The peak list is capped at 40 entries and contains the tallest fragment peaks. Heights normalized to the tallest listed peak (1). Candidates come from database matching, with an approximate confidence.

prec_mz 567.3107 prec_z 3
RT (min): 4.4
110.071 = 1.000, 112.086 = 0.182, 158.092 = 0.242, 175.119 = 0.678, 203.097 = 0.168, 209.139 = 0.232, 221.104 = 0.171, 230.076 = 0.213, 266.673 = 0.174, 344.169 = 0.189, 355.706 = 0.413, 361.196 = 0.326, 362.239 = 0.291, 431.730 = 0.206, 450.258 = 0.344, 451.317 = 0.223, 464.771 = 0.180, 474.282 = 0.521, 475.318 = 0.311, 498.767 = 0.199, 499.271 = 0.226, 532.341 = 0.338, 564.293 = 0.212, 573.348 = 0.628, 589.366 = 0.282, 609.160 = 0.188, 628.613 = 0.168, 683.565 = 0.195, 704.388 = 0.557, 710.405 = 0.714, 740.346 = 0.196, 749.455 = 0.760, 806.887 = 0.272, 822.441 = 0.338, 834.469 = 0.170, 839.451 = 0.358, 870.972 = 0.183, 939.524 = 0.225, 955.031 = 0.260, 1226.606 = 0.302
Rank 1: (+304.21)-GIGGDGTQHVLWR (very strong, 99%)
Modifications: a TMTpro tag on the N-terminus
Chemical formula: C69[13C]7H119N21[15N]2O21
Theoretical neutral mass: 1698.9126 Da
Error: -1.4 ppm
Intensity explained: 60%
Cleavages seen: 11 of 12
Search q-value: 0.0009
Protein match: Platelet-activating factor acetylhydrolase IB subunit alpha1 (PAFAH1B3, Q15102)
Residues: 71-83
Organism: Homo sapiens
Neutral mass: 1698.910 Da
Order not shown by the fragments: T7-Q8
What each peak is:
110.071 = 1.000 "imm. H", 112.086 = 0.182 "imm. R-17", 158.092 = 0.242 "y1-17", 175.119 = 0.678 "y1", 203.097 = 0.168 "?", 209.139 = 0.232 "?", 221.104 = 0.171 "?", 230.076 = 0.213 "internal-GGD", 266.673 = 0.174 "?", 344.169 = 0.189 "y2-17", 355.706 = 0.413 "y5^2", 361.196 = 0.326 "y2", 362.239 = 0.291 "b1", 431.730 = 0.206 "?", 450.258 = 0.344 "?", 451.317 = 0.223 "?", 464.771 = 0.180 "?", 474.282 = 0.521 "y3", 475.318 = 0.311 "b2", 498.767 = 0.199 "y8^2", 499.271 = 0.226 "y8^2 M+1", 532.341 = 0.338 "b3", 564.293 = 0.212 "b9^2", 573.348 = 0.628 "y4", 589.366 = 0.282 "b4", 609.160 = 0.188 "?", 628.613 = 0.168 "?", 683.565 = 0.195 "?", 704.388 = 0.557 "b5", 710.405 = 0.714 "y5", 740.346 = 0.196 "?", 749.455 = 0.760 "?", 806.887 = 0.272 "?", 822.441 = 0.338 "?", 834.469 = 0.170 "?", 839.451 = 0.358 "?", 870.972 = 0.183 "?", 939.524 = 0.225 "y7", 955.031 = 0.260 "?", 1226.606 = 0.302 "?"

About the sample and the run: Sample origin: Homo sapiens. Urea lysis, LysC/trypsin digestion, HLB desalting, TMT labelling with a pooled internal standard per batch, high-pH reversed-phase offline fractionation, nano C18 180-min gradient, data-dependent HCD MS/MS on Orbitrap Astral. Sample details: run type: fraction series; material: spinal cord tissue; extract: high-pH reversed-phase peptide fraction; fraction: 87. The protease used was trypsin. Spectra were recorded on Orbitrap Astral using HCD fragmentation.